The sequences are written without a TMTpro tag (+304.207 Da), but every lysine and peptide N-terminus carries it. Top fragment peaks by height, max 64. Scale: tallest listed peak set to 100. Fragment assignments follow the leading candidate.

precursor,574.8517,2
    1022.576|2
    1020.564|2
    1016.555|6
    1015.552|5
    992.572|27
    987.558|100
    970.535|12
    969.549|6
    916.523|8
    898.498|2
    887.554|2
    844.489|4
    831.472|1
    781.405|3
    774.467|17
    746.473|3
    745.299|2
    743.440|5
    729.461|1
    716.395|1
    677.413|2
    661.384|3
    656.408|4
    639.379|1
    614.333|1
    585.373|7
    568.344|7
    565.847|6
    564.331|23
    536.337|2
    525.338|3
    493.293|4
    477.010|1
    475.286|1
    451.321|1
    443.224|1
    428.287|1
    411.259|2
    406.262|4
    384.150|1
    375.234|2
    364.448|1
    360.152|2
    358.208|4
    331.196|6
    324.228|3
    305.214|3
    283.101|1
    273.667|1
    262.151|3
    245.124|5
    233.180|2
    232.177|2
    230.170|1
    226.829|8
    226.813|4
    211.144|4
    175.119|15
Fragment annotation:
175.119: y1 +R
262.151: y2 +S
375.234: y3 +I
585.373: y5 +PI
656.408: y6 +A
743.440: y7 +S
406.262: b1 +T
493.293: b2 +S
564.331: b3 +A
661.384: b4 +P
774.467: b5 +I
887.554: b6 +I
245.124: y2-NH3
358.208: y3-NH3
568.344: y5-NH3
639.379: y6-NH3
475.286: b2-H2O
536.337: a3
746.473: a5
565.847: prec-H2O^2
324.228: internal PII
411.259: internal PIIS
305.214: tag ion
Proposed sequence: TSAPIISR (0.99)
Formula: C44[13C]7H90N12[15N]2O15 | Matched intensity: 36% | Bond coverage: 7 of 7 | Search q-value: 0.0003

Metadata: Protease: trypsin. MS/MS acquired on Orbitrap Fusion Lumos.